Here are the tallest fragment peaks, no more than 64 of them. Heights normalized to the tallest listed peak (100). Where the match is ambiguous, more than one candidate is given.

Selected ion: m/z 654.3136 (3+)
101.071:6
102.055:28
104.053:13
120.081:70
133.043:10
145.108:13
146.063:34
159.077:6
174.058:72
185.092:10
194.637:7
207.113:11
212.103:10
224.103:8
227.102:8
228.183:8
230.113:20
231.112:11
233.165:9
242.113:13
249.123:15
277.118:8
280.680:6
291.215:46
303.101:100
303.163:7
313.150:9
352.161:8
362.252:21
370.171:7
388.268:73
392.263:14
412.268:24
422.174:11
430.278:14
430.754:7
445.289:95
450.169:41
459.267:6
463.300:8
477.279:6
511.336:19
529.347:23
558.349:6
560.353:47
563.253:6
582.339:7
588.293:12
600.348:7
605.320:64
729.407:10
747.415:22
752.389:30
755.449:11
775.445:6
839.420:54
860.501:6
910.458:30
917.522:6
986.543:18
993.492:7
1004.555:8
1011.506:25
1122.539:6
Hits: {"[+42.0106]-MEFLGTTQTASFC[+57.0215]GPK[+144.1021]": "99%"}
Mods: acetylation on the N-terminus, carbamidomethylation on C13 and an iTRAQ 4-plex tag on K16
Theoretical neutral mass: 1959.9192 Da
Error: -0.1 ppm
Taxon: Mus musculus
Neutral mass: 1959.919 Da
Matched peaks: 101.071 = imm Q, 102.055 = imm E, 104.053 = imm M, 120.081 = imm F, 133.043 = imm C(cam), 145.108 = tag ion, 146.063 = a1, 159.077 = int. GT, 174.058 = b1, 194.637 = y2²⁺, 212.103 = int. TQ-H2O, 230.113 = int. TQ, 249.123 = int. EF-CO, 277.118 = int. EF, 291.215 = y1, 303.101 = b2, 303.163 = y4²⁺, 388.268 = y2, 422.174 = a3, 445.289 = y3, 450.169 = b3, 563.253 = b4, 588.293 = y4-NH3, 605.320 = y4, 752.389 = y5, 839.420 = y6, 910.458 = y7, 993.492 = y8-H2O, 1011.506 = y8, 1122.539 = y9-NH3

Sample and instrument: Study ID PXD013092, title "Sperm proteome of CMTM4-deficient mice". The material is from Mus musculus. Recorded for this sample: material: sperm; itraq mix: Cmtm4 knockout and wild type. The peptides result from digestion with trypsin. Note that the instrument was Q Exactive.